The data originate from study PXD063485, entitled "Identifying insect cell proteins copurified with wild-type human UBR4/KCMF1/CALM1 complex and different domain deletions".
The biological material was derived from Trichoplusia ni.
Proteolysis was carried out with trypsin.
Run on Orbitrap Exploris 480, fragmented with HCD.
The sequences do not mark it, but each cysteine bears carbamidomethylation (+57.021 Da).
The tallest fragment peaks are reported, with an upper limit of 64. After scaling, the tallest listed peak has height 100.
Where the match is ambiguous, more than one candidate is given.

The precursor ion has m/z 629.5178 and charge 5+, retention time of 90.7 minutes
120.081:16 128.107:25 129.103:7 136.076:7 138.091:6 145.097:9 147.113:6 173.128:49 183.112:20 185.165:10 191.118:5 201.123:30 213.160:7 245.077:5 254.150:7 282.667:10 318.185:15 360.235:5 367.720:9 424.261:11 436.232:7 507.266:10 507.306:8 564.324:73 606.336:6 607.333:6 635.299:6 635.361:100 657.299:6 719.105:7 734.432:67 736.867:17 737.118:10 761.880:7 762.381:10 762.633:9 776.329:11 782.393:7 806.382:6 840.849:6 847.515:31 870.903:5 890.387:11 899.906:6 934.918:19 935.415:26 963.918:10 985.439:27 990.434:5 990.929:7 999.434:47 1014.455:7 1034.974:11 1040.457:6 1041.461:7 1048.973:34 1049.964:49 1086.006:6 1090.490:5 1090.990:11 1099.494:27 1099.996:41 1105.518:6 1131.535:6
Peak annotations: 635.361 (y6), 564.324 (y5), 734.432 (y7), 173.128 (a2), 1099.996 (b19(2+) 13C), 847.515 (y8), 201.123 (b2), 1099.494 (b19(2+)), 183.112 (b2-18), 120.081 (immonium F), 318.185 (y6(2+)), 1034.974 (b18(2+)), 424.261 (y8(2+)), 1090.990 (b19-17(2+)), 185.165 (int VL-28), 282.667 (y5(2+)), 367.720 (y7(2+)), 507.306 (y4), 254.150 (b3-18), 129.103 (y1-18), 213.160 (int VL), 782.393 (y14(2+)), 147.113 (y1), 245.077 (int EN[Deamidated]), 1090.490 (b19-18(2+)), 360.235 (y3)
Putative IDs:
1. VTAFVPRDGCLNHIEEN[Deamidated]DEVLVAGFGRK (0.45)
2. VTAFVPRDGCLN[Deamidated]HIEENDEVLVAGFGRK (0.35)
Precursor neutral mass: 3142.553 Da